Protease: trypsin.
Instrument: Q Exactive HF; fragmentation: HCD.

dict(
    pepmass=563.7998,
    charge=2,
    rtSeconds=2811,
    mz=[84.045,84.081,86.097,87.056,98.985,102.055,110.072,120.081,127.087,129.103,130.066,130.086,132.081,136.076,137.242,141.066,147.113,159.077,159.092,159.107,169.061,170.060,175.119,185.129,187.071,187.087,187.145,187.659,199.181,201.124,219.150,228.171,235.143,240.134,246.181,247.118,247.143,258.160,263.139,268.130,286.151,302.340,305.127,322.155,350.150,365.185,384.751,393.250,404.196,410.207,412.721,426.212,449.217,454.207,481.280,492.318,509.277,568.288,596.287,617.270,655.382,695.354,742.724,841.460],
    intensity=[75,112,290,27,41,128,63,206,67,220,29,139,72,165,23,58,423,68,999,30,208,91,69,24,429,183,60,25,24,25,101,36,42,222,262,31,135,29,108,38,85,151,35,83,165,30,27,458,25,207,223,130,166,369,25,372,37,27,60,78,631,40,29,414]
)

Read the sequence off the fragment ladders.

Neutral precursor mass: 1125.585 Da, from m/z 563.7998 at charge 2+.

y series, read from the C-terminus, starting from water plus a proton (19.018):
y1 147.113: +128.095 = K
y2 246.181: +99.068 = V
y3 393.250: +147.069 = F
y4 492.318: +99.068 = V
y5 655.382: +163.064 = Y
y6 841.460: +186.078 = W
Between the last y ion and the whole peptide (MH+): 285.13 = maybe E + R, or V + W; order not shown

Partial sequence: {285.13}WYVFVK.

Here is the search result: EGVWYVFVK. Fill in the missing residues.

285.13: EGV, 285.132 by calculation
Peptide mass: 1125.586 Da (calculated).

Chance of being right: 0.99
What each peak is: 147.113 = y1 | 246.181 = y2 | 393.250 = y3 | 492.318 = y4 | 655.382 = y5 | 841.460 = y6 | 187.071 = b2 | 129.103 = y1-H2O | 130.086 = y1-NH3 | 228.171 = y2-H2O | 412.721 = y6-NH3^2 | 169.061 = b2-H2O | 268.130 = b3-H2O | 454.207 = b4-H2O | 617.270 = b5-H2O | 102.055 = a1 | 159.077 = a2 | 219.150 = int(VF-CO) | 235.143 = int(YV-CO) | 247.143 = int(VF) | 263.139 = int(YV) | 322.155 = int(WY-CO) | 350.150 = int(WY) | 410.207 = int(YVF) | 449.217 = int(VWY) | 509.277 = int(YVFV) | 596.287 = int(WYVF) | 84.045 = immonium E-H2O | 84.081 = immonium K-NH3 | 120.081 = immonium F | 136.076 = immonium Y | 159.092 = immonium W